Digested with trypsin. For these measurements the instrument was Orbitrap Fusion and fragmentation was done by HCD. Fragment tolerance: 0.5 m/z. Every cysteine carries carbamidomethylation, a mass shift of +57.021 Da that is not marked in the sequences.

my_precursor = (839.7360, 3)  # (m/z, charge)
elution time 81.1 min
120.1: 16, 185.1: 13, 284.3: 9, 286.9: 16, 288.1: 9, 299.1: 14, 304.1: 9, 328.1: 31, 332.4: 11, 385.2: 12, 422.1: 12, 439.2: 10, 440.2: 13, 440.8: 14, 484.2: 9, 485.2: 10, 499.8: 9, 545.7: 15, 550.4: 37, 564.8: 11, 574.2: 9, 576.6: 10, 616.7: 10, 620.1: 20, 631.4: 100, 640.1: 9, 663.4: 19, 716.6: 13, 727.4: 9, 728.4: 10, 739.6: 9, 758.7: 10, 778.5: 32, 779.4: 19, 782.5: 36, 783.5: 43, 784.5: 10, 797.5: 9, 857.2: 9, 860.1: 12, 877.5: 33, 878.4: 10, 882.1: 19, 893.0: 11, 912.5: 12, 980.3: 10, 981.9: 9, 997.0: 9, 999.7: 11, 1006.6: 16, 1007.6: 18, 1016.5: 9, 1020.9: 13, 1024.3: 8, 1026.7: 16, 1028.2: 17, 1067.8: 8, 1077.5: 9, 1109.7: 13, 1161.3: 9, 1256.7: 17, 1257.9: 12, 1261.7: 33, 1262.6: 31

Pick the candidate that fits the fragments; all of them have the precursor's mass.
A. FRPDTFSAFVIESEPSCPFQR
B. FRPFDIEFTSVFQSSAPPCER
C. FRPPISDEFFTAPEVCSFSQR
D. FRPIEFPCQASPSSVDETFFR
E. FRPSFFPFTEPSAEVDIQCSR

FRPSFFPFTEPSAEVDIQCSR (E). The number of matched b and y ions is 3 for A, 3 for B, 4 for C, 1 for D and 16 for E.

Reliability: confident, 99%
Assignments: 120.1 is immonium F; 332.4 is y5^2; 550.4 is y4; 620.1 is b10-18^2; 631.4 is y11^2; 663.4 is y5; 778.5 is y6; 779.4 is y6 iso1; 782.5 is b6; 877.5 is y7; 878.4 is y7 iso1; 1006.6 is y8; 1026.7 is b8; 1109.7 is b9-18; 1256.7 is b10; 1257.9 is b10 iso1; 1261.7 is y11; 1262.6 is y11 iso1